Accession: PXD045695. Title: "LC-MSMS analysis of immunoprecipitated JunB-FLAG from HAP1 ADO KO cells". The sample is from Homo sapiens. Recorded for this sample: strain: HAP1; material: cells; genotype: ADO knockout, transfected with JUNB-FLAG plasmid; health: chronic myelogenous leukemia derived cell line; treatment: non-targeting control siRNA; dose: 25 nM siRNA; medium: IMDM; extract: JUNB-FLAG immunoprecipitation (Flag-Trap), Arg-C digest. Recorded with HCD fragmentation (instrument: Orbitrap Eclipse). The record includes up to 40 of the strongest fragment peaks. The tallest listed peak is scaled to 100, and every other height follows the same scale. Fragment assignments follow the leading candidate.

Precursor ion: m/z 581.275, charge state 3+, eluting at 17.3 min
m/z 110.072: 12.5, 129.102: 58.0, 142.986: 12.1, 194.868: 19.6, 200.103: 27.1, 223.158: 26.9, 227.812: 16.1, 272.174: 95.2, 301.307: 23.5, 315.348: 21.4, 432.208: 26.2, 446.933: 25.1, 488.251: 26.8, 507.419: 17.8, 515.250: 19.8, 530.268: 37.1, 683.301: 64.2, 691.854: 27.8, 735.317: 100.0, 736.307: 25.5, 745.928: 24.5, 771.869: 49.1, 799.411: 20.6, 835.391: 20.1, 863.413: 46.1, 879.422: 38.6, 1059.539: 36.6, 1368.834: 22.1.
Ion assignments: 110.072 immonium H; 200.103 b2; 272.174 y2; 432.208 y7++; 488.251 y4; 530.268 y9++; 683.301 b6; 691.854 y12++; 735.317 y6; 771.869 y13++; 863.413 y7; 879.422 b8; 1059.539 y9
ID: AQC[+57.0215]HSVPVKSC[+57.0215]SEPR (confidence 99%)
Mods: carbamidomethylation on C3 and carbamidomethylation on C11
Molecular formula: C70H116N24O24S2
Calculated monoisotopic mass: 1740.8036 Da
Intensity explained: 62%
Bonds covered: 7 of 14
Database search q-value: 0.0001
Source protein: Tissue-type plasminogen activator (PLAT, P00750)
Position in protein: 76-90
Species: Homo sapiens